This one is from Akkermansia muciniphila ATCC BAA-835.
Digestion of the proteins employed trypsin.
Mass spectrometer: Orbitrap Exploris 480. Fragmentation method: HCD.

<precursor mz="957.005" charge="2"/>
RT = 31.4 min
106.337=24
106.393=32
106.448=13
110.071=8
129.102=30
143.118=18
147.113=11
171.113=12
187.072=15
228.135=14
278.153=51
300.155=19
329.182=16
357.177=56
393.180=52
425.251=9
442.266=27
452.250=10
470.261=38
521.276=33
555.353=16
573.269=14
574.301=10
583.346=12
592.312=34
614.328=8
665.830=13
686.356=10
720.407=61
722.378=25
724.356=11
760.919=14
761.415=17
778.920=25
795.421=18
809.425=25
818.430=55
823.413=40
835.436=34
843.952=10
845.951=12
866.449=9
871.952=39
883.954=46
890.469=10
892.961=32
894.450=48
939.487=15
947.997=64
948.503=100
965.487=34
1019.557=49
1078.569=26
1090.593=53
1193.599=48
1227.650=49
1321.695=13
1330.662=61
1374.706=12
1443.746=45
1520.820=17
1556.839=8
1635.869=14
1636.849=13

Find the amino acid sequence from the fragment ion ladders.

The precursor is at m/z 957.005, its charge is 2+, and its neutral mass is 1911.995 Da.

We read the y series from the C-terminus, starting from water plus a proton (19.018):
y1 147.113: +128.095 = K
y2 278.153: +131.040 = M
y3 393.180: +115.027 = D
y4 521.276: +128.096 = K
y5 592.312: +71.036 = A
y6 720.407: +128.095 = K
y7 835.436: +115.029 = D
y9 1019.557: +184.121 = a gap that could be A + L/I
y10 1090.593: +71.036 = A
y11 1227.650: +137.057 = H
y12 1330.662: +103.012 = C
y13 1443.746: +113.084 = L/I
y14 1556.839: +113.093 = L/I
End of the y ladder to MH+: 356.16 = a stretch that the mass alone does not identify

Reading from the N-terminal end, the b series starts at a proton (1.007):
b2 171.113: +170.106 = a gap that could be A + V, or G + L/I
b3 228.135: +57.022 = G
b4 357.177: +129.042 = E
b5 470.261: +113.084 = L/I
b6 583.346: +113.085 = L/I
b7 686.356: +103.010 = C
b8 823.413: +137.057 = H
b9 894.450: +71.037 = A
b10 965.487: +71.037 = A
b11 1078.569: +113.082 = L/I
b12 1193.599: +115.030 = D
b13 1321.695: +128.096 = K
b15 1520.820: +199.125 = a gap that could be A + K
From the end of the b ladder to the whole peptide (MH+, less water): 374.17 = a stretch that the mass alone does not identify

The steps fix [170.106 Da]GELLCHAALDKAKDMK, where a mass stands for residues that they leave open. Any L could be I.

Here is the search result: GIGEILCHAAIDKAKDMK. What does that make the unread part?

170.106: GI, 170.106 by calculation
The peptide's calculated mass is 1911.991 Da.

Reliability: 0.99
Annotated peaks:
110.071  immonium H
129.102  y1-H2O
143.118  a2
147.113  y1
171.113  b2
187.072  internal-GE
228.135  b3
278.153  y2
300.155  internal-IGE
329.182  a4
357.177  b4
393.180  y3
442.266  a5
452.250  b5-H2O
470.261  b5
521.276  y4
555.353  a6
574.301  y5-H2O
583.346  b6
592.312  y5
614.328  y11++
665.830  y12++
686.356  b7
720.407  y6
722.378  y13++
760.919  b15++
761.415  b15++ 13C
778.920  y14++
795.421  a8
809.425  b16-H2O++
818.430  b16++
823.413  b8
835.436  y7
871.952  y16++
883.954  b17++
894.450  b9
947.997  precursor-H2O++
948.503  precursor-H2O++ 13C
965.487  b10
1019.557  y9
1078.569  b11
1090.593  y10
1193.599  b12
1227.650  y11
1321.695  b13
1330.662  y12
1443.746  y13
1520.820  b15
1556.839  y14